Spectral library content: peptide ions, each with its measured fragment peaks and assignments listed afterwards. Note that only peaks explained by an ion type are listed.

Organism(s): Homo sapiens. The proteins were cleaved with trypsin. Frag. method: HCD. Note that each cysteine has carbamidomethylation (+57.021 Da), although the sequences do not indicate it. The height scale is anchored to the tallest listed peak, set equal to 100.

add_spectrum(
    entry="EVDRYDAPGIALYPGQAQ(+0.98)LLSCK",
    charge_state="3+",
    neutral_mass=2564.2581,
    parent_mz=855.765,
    peak_mz=[129.103, 130.087, 136.077, 147.114, 155.083, 172.109, 200.104, 226.120, 268.167, 283.142, 339.204, 354.179, 465.210, 482.239, 502.227, 507.262, 543.274, 551.786, 558.774, 594.292, 778.338, 820.434, 831.370, 849.378, 985.436, 1003.454, 1005.500, 1102.564, 1116.535, 1187.578, 1265.633, 1300.662, 1463.729],
    y=[21, 18, 93, 26, 41, 18, 15, 14, 22, 54, 23, 22, 11, 32, 16, 17, 13, 55, 52, 44, 54, 22, 37, 71, 25, 99, 34, 100, 23, 72, 14, 28, 12],
    ion=["y1-18", "y1-17", "imm. Y", "y1", "internal PG", "internal QA-28", "internal QA", "internal APG", "internal PGI", "internal PGQ", "internal APGI", "internal PGQA", "b8-17^2", "b4-18", "b9^2", "y4", "y10-17^2", "y10^2", "b10^2", "b11^2", "b6", "y7", "b7-18", "b7", "b9-18", "b9", "y9", "y10", "b10", "b11", "y11", "b12", "b13"]
)
Probability correct: 95%

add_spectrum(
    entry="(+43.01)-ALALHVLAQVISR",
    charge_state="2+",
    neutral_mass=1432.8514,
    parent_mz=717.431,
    peak_mz=[175.118, 185.128, 200.139, 209.139, 228.134, 237.133, 245.124, 251.149, 262.150, 299.171, 350.217, 412.254, 474.301, 511.806, 521.319, 549.312, 602.360, 648.379, 673.399, 708.915, 786.480, 885.547, 1022.609, 1135.694],
    y=[19, 6, 15, 9, 72, 16, 4, 8, 5, 100, 17, 16, 6, 36, 15, 33, 20, 19, 39, 5, 100, 90, 94, 29],
    ion=["y1", "internal LA", "a2", "internal HV-28", "b2", "internal HV", "y2-17", "internal LH", "y2", "b3", "internal LHV", "b4", "y4", "y9^2", "a5", "b5", "y5", "b6", "y6", "precursor-17^2", "y7", "y8", "y9", "y10"]
)
Probability correct: 99%

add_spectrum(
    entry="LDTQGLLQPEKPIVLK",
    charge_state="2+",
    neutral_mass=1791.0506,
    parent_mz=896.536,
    peak_mz=[129.103, 130.087, 147.114, 183.150, 211.146, 212.105, 217.084, 227.104, 229.120, 230.115, 242.151, 260.198, 284.197, 287.137, 299.172, 310.214, 312.156, 330.168, 337.188, 339.242, 355.200, 359.267, 400.223, 423.299, 438.310, 468.284, 497.236, 498.224, 515.248, 565.341, 569.405, 610.323, 628.334, 664.407, 697.502, 723.403, 741.419, 869.480, 906.569, 923.597, 1033.644, 1034.630, 1051.652, 1164.742, 1334.854],
    y=[16, 8, 14, 14, 18, 8, 8, 12, 11, 18, 6, 19, 9, 12, 10, 26, 7, 5, 5, 5, 30, 13, 8, 11, 6, 5, 8, 8, 18, 14, 56, 21, 18, 36, 21, 10, 8, 5, 6, 100, 9, 44, 6, 26, 9],
    ion=["y1-18", "y1-17", "y1", "internal PI-28", "internal PI", "internal TQ-18", "internal DT", "internal PE", "b2", "internal TQ", "internal LQ", "y2", "internal GLL", "internal TQG", "internal QGL", "internal PIV", "b3-18", "b3", "internal PEK-18", "internal KPI", "internal PEK", "y3", "internal TQGL", "internal PIVL", "internal KPIV", "internal EKPI", "b5-18", "b5-17", "b5", "internal PEKPI", "y5", "b6-18", "b6", "internal PEKPIV", "y6", "b7-18", "b7", "b8", "y8-17", "y8", "y9-18", "y9-17", "y9", "y10", "y12"]
)
Probability correct: 99%

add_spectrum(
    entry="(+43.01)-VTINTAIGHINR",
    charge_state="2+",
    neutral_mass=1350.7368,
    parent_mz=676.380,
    peak_mz=[143.081, 175.119, 226.118, 244.129, 329.181, 339.202, 498.270, 596.325, 605.343, 667.364, 709.405, 780.444, 881.495, 977.526, 978.515, 995.533, 1108.613, 1209.665],
    y=[30, 71, 47, 53, 24, 27, 22, 82, 11, 53, 49, 45, 46, 16, 30, 100, 19, 17],
    ion=["b1", "y1", "b2-18", "b2", "internal TIN", "b3-18", "y9^2", "y5", "y11^2", "precursor-18^2", "y6", "y7", "y8", "y9-18", "y9-17", "y9", "y10", "y11"]
)
Probability correct: 90%

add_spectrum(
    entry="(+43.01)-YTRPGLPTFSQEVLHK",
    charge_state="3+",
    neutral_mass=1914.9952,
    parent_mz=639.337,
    peak_mz=[120.081, 129.102, 130.086, 136.075, 147.112, 171.112, 179.081, 181.096, 199.107, 216.098, 251.150, 266.161, 284.171, 397.255, 464.224, 496.324, 593.319, 618.298, 625.365, 703.390, 713.368, 731.381, 736.398, 753.423, 840.455, 901.485, 911.470, 929.482, 987.524, 1048.552, 1076.555, 1088.568, 1185.627],
    y=[64, 30, 17, 34, 30, 10, 14, 9, 9, 7, 10, 15, 26, 11, 16, 11, 10, 22, 17, 60, 7, 100, 11, 12, 41, 10, 25, 27, 20, 7, 8, 12, 8],
    ion=["imm. F", "y1-18", "y1-17", "imm. Y", "y1", "internal GL", "a1", "internal PT-18", "internal PT", "internal SQ", "internal LH", "y2-18", "y2", "y3", "b3", "y4", "y10^2", "b5", "y5", "a6", "b6-18", "b6", "y6-17", "y6", "y7", "a8", "b8-18", "b8", "y8", "a9", "b9", "y9", "y10"]
)
Probability correct: 99%